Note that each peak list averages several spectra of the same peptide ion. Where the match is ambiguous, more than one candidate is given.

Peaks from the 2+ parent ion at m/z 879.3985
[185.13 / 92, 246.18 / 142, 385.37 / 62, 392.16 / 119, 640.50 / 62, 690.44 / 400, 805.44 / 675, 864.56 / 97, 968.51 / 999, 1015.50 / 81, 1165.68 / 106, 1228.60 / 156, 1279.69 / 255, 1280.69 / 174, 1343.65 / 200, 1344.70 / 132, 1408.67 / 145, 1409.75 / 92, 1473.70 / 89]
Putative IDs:
1) VSVEDM[+15.9949]LYDESDIAR: 90%
Mods: oxidation on M6; Intensity explained: 66%; Order not fixed by the main ion series: V1-E4, M6-L7, E10-I13, A14-R15
Peak annotations:
- 246.18: y2+
- 690.44: y6+
- 805.44: y7+
- 968.51: y8+
- 1228.60: y10+
- 1343.65: y11+
- 1344.70: y11+ isotope

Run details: The sample under study is from Zea mays. Fragmentation: HCD. Fragment m/z values are accurate only to about 0.5.